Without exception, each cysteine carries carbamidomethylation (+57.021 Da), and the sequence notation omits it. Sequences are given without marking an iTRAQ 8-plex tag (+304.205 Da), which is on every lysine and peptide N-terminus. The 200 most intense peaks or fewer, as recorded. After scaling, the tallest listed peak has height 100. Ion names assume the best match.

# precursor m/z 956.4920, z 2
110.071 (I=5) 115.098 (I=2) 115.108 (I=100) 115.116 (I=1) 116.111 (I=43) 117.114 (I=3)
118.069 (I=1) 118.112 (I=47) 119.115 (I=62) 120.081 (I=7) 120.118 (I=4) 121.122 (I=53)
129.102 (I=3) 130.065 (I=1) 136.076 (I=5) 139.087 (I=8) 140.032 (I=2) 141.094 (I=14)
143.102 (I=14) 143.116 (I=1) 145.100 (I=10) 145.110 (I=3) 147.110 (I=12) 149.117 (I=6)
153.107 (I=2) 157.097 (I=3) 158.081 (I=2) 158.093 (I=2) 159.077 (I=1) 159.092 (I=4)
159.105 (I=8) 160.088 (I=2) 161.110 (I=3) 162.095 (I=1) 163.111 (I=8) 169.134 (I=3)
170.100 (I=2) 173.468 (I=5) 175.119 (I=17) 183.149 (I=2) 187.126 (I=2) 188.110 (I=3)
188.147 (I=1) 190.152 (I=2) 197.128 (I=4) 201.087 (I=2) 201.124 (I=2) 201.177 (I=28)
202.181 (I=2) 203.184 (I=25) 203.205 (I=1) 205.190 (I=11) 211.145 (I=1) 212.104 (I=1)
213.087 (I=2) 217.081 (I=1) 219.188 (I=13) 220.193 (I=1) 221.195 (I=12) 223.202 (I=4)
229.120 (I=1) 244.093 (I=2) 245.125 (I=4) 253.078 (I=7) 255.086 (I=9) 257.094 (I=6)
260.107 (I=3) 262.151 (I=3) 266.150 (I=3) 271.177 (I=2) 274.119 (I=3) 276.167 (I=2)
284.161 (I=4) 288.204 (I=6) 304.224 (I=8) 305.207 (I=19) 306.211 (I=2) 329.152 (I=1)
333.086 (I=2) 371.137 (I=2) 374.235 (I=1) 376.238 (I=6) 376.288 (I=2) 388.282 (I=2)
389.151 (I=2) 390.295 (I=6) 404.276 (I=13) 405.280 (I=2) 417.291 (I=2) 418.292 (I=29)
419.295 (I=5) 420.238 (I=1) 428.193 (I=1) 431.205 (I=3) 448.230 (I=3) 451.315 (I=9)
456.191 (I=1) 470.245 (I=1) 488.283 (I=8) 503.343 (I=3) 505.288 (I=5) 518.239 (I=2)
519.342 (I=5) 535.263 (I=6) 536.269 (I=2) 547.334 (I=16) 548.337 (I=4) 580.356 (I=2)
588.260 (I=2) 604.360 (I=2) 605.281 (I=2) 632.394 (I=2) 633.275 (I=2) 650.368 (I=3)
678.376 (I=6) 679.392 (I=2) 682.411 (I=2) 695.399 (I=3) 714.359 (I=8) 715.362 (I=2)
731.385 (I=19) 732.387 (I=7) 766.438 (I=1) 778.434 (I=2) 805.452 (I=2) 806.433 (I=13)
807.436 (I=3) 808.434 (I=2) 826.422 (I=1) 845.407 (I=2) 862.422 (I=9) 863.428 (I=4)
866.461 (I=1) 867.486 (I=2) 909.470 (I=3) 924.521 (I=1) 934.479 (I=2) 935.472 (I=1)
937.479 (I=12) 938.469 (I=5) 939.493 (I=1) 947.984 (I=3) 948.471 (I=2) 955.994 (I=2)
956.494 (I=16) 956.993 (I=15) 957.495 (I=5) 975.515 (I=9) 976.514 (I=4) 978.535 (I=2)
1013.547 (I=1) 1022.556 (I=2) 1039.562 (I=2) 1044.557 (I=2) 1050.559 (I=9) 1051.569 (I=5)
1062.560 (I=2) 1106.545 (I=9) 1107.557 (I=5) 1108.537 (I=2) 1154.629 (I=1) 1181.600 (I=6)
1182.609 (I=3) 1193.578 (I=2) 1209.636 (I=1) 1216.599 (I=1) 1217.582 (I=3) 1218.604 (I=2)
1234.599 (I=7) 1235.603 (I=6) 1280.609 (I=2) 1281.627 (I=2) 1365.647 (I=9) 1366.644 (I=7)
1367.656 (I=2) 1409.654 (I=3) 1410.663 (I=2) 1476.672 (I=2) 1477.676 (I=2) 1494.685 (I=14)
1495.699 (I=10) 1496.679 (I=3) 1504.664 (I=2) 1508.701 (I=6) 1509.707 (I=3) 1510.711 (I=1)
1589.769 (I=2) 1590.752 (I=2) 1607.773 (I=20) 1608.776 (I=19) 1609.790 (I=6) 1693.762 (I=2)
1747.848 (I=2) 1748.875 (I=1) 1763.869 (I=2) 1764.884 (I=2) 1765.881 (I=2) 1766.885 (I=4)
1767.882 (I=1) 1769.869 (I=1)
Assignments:
  175.119 y1
  262.151 y2
  448.230 y3
  535.263 y4
  731.385 y6
  862.422 y7
  975.515 y8
  1106.545 y9
  1234.599 y10
  1365.647 y11
  1494.685 y12
  418.292 b1
  547.334 b2
  678.376 b3
  806.433 b4
  937.479 b5
  1050.559 b6
  1181.600 b7
  158.093 y1-NH3
  245.125 y2-NH3
  431.205 y3-NH3
  518.239 y4-NH3
  714.359 y6-NH3
  845.407 y7-NH3
  1216.599 y10-H2O
  1217.582 y10-NH3
  1476.672 y12-H2O
  390.295 a1
  519.342 a2
  947.984 parent-NH3++
  956.494 parent++
  266.150 internal PVS-H2O
  284.161 internal PVS
  371.137 internal EMQ-H2O
  389.151 internal EMQ
  159.092 immonium W
  115.108 tag reporter
  115.116 tag reporter
  116.111 tag reporter
  117.114 tag reporter
  118.112 tag reporter
  119.115 tag reporter
  120.118 tag reporter
  121.122 tag reporter
  419.295 b1 isotope
  536.269 y4 isotope
  548.337 b2 isotope
  715.362 y6-NH3 isotope
  732.387 y6 isotope
  807.436 b4 isotope
  808.434 b4 2nd isotope
  863.428 y7 isotope
  956.993 parent++ isotope
  957.495 parent++ 2nd isotope
  976.514 y8 isotope
  1051.569 b6 isotope
  1107.557 y9 isotope
  1182.609 b7 isotope
  1235.603 y10 isotope
  1366.644 y11 isotope
  1367.656 y11 2nd isotope
  1477.676 y12-H2O isotope
  1495.699 y12 isotope
Best match: LEMQMLMPVSWSR
Est. probability: 99%
PTMs: only the fixed ones
Elemental formula: C77[13C]7H138N21[15N]O22S3
Precursor error: -1.5 ppm
Observed mass: 1910.969 Da
Residues whose order the peaks leave open: P8-V9

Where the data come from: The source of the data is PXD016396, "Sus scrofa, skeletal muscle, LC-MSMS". organism=Sus scrofa domesticus. Sample conditions: run type: fraction series; strain: Duroc x Landrace x Large White crossbred; material: longissimus dorsi skeletal muscle; multiplexed diets: control (1.31% lysine), lysine deficiency (0.83% lysine), lysine rescue, pooled reference; fraction: 14. Enzyme used for proteolysis: trypsin. Instrument: Orbitrap Fusion (fragmentation by HCD).